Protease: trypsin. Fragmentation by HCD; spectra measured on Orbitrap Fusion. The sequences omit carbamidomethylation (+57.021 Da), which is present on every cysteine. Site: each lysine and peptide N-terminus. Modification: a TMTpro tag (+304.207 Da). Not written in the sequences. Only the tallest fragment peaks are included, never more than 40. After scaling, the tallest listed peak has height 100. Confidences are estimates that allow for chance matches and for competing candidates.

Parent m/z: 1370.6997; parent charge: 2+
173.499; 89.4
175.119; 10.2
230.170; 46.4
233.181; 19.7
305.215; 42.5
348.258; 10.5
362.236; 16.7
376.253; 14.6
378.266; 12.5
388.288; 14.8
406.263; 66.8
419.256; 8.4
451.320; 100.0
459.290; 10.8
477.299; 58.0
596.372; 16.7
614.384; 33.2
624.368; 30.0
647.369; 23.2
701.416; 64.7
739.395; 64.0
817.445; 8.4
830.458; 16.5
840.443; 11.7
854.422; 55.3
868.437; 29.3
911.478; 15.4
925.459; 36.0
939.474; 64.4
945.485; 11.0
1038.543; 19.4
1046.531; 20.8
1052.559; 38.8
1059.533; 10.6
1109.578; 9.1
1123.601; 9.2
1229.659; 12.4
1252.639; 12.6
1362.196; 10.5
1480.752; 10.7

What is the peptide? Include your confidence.
TAFDEAIAELDTLSEESYK
Estimated confidence: 90%

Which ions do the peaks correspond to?
451.320 = y1; 406.263 = b1; 701.416 = y3; 939.474 = b6; 739.395 = b4; 477.299 = b2; 305.215 = whole tag; 1052.559 = b7; 614.384 = y2; 624.368 = b3; 868.437 = b5; 1046.531 = y6; 596.372 = a3; 830.458 = y4; 911.478 = a6; 1252.639 = b9; 378.266 = a1; 840.443 = a5; 459.290 = b2-H2O; 1480.752 = b11; 1362.196 = precursor-NH3(2+); 1123.601 = b8

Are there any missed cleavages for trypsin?
Missed sites: 0.

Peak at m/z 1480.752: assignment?
The peak at m/z 1480.752 is b11: the first 11 residues (TAFDEAIAELD), charge 1+.

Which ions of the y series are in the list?
y1, y2, y3, y4 and y6.

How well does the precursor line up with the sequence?
Expected m/z 1370.7067; deviation -5.1 ppm.